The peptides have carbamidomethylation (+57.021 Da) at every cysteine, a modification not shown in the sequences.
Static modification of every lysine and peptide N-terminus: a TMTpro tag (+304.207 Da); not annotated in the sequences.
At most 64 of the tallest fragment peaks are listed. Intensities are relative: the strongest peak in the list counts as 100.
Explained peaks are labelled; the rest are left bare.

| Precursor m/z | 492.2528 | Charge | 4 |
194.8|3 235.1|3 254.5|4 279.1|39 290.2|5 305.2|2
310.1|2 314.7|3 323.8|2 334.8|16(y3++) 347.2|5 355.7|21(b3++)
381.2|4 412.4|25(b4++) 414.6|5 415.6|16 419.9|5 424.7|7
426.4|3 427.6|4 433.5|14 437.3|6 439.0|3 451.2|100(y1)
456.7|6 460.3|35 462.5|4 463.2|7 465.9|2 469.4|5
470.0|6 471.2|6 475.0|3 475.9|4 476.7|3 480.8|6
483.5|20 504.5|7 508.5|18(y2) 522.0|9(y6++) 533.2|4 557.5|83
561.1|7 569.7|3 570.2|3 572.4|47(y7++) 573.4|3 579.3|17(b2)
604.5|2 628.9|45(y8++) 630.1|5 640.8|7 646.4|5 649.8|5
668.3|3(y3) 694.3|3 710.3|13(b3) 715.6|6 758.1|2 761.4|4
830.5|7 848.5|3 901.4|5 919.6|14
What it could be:
1. NCMLTTLCCGK (confidence 0.99)
Modifications: only the fixed ones
Molecular formula: C68[13C]14H142N18[15N]4O24S4
Theoretical neutral mass: 1964.9801 Da
Intensity explained: 43%
Bond coverage: 7 of 10
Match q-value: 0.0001
Protein match: Rhodopsin (Rho, P15409)
Measured neutral mass: 1964.982 Da

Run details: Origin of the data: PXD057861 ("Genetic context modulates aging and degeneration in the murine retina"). Sample from Mus musculus. Sample conditions: material: retina; mixed conditions: nine mouse strains at 4, 12 and 18 months, both sexes, plus pooled carrier channel. Enzyme used for proteolysis: trypsin. Acquisition: CID on Orbitrap Eclipse. Fragment tolerance: 0.5 m/z.